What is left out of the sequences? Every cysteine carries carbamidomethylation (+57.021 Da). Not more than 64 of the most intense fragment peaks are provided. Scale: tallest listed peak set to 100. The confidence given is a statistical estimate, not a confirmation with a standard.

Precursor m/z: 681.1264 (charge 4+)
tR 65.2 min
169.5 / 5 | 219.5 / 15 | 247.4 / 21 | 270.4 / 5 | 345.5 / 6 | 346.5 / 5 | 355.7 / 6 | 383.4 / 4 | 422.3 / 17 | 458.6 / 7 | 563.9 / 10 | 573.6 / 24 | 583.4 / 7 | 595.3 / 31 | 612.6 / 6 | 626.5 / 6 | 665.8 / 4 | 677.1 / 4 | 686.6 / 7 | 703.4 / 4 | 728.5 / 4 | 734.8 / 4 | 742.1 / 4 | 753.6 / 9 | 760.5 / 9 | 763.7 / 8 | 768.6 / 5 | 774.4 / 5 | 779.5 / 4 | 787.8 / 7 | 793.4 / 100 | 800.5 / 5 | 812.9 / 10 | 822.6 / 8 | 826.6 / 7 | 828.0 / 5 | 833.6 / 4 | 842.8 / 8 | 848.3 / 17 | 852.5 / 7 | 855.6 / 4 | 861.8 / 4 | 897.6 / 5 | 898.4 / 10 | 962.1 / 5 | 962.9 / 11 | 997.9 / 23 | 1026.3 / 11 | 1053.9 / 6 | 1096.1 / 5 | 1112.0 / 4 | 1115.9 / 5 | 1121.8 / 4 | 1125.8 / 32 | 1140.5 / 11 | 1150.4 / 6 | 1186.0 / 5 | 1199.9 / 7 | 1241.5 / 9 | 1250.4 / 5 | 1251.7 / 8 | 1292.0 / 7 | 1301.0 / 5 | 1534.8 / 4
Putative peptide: DMVPGDIAEVAVGDKVPADIRIISIK (near certain, 99%)
Modified residues: none
Molecular formula: C120H205N31O38S
Precursor error: -0.6 ppm
Explained intensity: 30%
Backbone bonds with an ion: 12 of 25
Protein match: Calcium-transporting ATPase (ATP2A1, A0ABM5GSL3)
Protein positions: 144-169
Organism: Pogona vitticeps
Measured neutral mass: 2720.476 Da
Stretches of unproven order: D1-M2, V3-P4, A8-E9, V12-G13, D14-V16, P17-D19, I20-R21, I22-K26
Fragment matches:
247.4 b2+
422.3 y7++
573.6 y5+
703.4 y20+++
728.5 b7+
734.8 y13++
812.9 y15++
842.8 y7+
848.3 y16++
897.6 y17++
997.9 y19++
1112.0 y21++
1125.8 y10+
1140.5 y22++

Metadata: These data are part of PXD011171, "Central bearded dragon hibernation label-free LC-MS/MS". Biological source: Pogona vitticeps. Tissue homogenized in RIPA buffer with protease inhibitors, trypsin digestion, nanoLC C18 60 min gradient, Orbitrap Fusion Lumos positive DDA, HCD with ion-trap MS2, label-free quantification, Mascot search. The digesting enzyme was trypsin. Mass spectrometer used: Orbitrap Fusion Lumos. Fragment tolerance: 0.5 m/z.